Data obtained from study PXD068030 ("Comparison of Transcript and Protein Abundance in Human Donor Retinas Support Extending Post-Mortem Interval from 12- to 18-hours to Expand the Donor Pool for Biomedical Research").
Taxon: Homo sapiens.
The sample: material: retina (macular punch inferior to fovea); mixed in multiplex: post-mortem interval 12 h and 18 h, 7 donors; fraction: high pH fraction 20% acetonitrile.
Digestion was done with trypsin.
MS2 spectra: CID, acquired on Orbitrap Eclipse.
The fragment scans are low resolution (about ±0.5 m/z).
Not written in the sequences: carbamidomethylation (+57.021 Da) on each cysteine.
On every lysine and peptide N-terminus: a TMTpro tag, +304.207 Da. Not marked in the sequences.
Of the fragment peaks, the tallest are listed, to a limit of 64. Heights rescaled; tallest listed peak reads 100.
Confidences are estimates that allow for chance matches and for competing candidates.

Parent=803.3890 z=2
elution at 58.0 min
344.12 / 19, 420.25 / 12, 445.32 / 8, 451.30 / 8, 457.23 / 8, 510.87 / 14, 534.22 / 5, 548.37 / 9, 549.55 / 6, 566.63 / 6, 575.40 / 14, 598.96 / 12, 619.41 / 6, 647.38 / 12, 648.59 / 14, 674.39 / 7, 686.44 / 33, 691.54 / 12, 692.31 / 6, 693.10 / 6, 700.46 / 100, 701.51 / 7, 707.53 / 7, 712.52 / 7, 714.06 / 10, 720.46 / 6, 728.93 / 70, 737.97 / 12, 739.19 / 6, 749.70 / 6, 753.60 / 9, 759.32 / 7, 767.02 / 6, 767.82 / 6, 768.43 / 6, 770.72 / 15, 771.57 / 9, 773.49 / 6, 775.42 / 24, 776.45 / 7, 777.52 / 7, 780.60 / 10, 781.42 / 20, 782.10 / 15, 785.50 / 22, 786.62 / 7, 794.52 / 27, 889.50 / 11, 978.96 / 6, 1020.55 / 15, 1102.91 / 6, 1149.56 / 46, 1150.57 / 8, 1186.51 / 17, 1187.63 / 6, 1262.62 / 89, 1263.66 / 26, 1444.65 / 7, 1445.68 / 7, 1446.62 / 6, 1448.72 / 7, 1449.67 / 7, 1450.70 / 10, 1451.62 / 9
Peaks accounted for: y3 +HGM = 344.12, y4 +L = 457.23, y11 = 1186.51, b1 +D = 420.25, b3 +GG = 534.22, b4 +L = 647.38, b5 +Q = 775.42, b6 +N = 889.50, b7 +M = 1020.55, b8 +E = 1149.56, b9 +L = 1262.62, b10^2 +H = 700.46, b11^2 +G = 728.93, a4 = 619.41, precursor-H2O^2 = 794.52, b5+i = 776.45, b8+i = 1150.57, y11+i = 1187.63, b9+i = 1263.66
Best candidate: DGGLQNMELHGM
Probability correct: 99%
Chemical formula: C60[13C]7H109N17[15N]2O22S2
Mass error: +1.4 ppm
Share of listed intensity explained: 55%
Bond coverage: 10 of 11
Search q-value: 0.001
Organism: Homo sapiens
Stretches of unproven order: none